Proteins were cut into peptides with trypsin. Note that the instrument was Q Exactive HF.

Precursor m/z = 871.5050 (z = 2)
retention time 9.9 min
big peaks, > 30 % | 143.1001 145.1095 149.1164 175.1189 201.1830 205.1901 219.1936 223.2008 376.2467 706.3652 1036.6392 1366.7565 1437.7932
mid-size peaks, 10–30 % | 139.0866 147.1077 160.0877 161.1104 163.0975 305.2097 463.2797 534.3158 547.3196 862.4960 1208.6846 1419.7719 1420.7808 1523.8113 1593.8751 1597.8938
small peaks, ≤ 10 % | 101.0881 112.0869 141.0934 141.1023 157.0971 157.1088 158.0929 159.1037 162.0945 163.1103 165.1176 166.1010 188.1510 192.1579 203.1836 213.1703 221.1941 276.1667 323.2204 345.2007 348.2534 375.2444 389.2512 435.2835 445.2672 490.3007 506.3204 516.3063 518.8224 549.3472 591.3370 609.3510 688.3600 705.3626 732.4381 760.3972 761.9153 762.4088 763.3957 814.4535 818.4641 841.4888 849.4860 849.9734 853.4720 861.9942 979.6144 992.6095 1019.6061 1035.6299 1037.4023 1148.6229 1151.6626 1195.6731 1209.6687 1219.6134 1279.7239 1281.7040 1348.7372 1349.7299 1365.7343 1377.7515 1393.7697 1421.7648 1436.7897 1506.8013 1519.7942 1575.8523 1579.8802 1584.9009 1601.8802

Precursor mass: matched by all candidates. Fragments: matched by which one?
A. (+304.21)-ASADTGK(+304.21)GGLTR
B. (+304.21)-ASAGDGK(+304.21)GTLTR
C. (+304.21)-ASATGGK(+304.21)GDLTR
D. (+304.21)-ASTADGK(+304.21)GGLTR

Selected: B, (+304.21)-ASAGDGK(+304.21)GTLTR. b and y ions matched in the spectrum: 10 for A, 19 for B, 9 for C and 8 for D.

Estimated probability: 99%
Fragment ions:
y1+	175.1189
y2+	276.1667
y3+	389.2512
y4+	490.3007
y5+	547.3196
y6+	979.6144
y7+	1036.6392
y7++	518.8224
y8+	1151.6626
y9+	1208.6846
y10+	1279.7239
y11+	1366.7565
b1+	376.2467
b2+	463.2797
b3+	534.3158
b4+	591.3370
b5+	706.3652
b6+	763.3957
b7+	1195.6731
y1-H2O+	157.1088
y1-NH3+	158.0929
y7-NH3+	1019.6061
y11-H2O+	1348.7372
y11-NH3+	1349.7299
b2-H2O+	445.2672
b3-H2O+	516.3063
b5-H2O+	688.3600
a1+	348.2534
a2+	435.2835
a3+	506.3204
precursor-H2O++	862.4960
Imm-R-NH3	112.0869
tag ion	305.2097